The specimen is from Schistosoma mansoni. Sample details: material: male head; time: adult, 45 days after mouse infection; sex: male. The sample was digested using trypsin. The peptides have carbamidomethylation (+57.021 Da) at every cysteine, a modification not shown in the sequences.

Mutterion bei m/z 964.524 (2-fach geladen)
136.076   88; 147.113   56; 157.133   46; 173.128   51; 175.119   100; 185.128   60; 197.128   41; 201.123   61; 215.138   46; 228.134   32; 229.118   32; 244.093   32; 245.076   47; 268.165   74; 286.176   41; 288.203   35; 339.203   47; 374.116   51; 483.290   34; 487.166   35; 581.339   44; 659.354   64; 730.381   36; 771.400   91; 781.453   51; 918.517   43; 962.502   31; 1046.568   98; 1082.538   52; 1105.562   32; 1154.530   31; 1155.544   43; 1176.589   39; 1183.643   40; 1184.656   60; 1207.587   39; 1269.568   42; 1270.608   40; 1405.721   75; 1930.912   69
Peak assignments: y1 at 175.119, y2 at 288.203, y6 at 659.354, y10 at 1105.562, y11 at 1176.589
Peptide call: AFILGLHALFADGGQELR
Probability correct: 85%
Next best: anything else, 15%
Modifications: none
Theoretical neutral mass: 1927.0316 Da
Order taken from the database: A1-H7, L9-D12, G13-E16